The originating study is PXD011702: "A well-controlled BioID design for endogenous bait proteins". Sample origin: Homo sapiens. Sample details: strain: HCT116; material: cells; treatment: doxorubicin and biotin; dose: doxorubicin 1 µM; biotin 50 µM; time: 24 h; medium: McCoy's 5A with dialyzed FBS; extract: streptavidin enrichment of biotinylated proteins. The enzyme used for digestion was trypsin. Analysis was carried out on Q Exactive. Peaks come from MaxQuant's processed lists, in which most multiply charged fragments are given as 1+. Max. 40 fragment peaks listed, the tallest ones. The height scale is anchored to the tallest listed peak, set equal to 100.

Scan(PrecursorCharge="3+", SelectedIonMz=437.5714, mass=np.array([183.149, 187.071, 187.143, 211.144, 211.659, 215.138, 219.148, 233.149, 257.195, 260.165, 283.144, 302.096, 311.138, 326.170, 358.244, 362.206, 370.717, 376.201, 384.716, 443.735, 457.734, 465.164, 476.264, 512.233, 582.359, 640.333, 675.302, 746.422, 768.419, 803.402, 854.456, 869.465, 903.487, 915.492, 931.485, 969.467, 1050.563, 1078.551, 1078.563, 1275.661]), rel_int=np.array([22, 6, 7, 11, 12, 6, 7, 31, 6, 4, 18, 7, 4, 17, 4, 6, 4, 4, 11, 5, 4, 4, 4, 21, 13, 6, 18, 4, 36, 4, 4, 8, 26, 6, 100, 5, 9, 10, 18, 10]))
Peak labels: y2 (233.149) | b2 (257.195) | b5 (582.359) | b7 (768.419) | b7^2 (384.716) | b8 (931.485) | b9 (1078.563) | y2-H2O (215.138) | y3-H2O (362.206) | b7-NH3^2 (376.201) | b8-NH3^2 (457.734) | a8 (903.487) | a9 (1050.563) | int(PL-CO) (183.149) | int(GE) (187.071) | int(PL) (211.144) | int(YF-CO) (283.144) | int(DGE) (302.096) | int(YF) (311.138) | int(PLD) (326.170) | int(PLDGE) (512.233)
Rank 1: KKPLDGEYFTL
Est. probability: 0.99
Lower-ranked matches: none found
Matched intensity: 75%
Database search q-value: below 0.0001
Protein match: Cellular tumor antigen p53 (TP53, P04637)
Residues: 320-330
Measured neutral mass: 1309.692 Da
Termini: one end was not made by the enzyme
Order not fixed by the main ion series: P3-D5, G6-E7, T10-L11